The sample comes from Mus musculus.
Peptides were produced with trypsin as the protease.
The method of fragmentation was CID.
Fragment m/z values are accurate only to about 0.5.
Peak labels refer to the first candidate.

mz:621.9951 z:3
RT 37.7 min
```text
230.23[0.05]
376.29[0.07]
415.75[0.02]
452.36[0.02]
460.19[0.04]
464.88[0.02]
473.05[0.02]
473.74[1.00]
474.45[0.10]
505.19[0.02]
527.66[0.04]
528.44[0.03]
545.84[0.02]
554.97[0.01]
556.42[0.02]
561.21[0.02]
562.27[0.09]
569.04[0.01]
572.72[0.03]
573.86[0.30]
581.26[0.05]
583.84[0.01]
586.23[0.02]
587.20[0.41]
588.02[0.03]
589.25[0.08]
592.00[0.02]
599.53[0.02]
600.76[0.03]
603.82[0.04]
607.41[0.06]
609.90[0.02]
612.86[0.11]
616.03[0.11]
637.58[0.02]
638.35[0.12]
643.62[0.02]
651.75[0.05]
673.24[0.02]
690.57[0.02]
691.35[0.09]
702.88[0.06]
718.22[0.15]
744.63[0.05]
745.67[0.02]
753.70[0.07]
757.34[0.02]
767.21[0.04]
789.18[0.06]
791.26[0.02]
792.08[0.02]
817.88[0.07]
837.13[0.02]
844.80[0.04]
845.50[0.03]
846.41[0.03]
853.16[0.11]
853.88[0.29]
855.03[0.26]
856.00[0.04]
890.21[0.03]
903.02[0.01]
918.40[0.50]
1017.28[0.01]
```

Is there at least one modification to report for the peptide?
Yes, list a TMT 6/10/11-plex tag on the N-terminus and a TMT 6/10/11-plex tag on K12.

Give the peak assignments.
376.29: y1 +K(+229.16) | 505.19: y2 +E | 562.27: y3 +G | 691.35: y4 +E | 473.74: y6²⁺ +VR | 573.86: y8²⁺ +AE | 638.35: y9²⁺ +E | 702.88: y10²⁺ +E | 460.19: b2 +(+229.16)-TE | 589.25: b3 +E | 718.22: b4 +E | 918.40: b6 +AE | 587.20: b8²⁺ +VR | 651.75: b9²⁺ +E | 616.03: precursor-H2O³⁺

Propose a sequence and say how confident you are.
- (+229.16)-TEEEAEVREGEK(+229.16) (prob. 99%)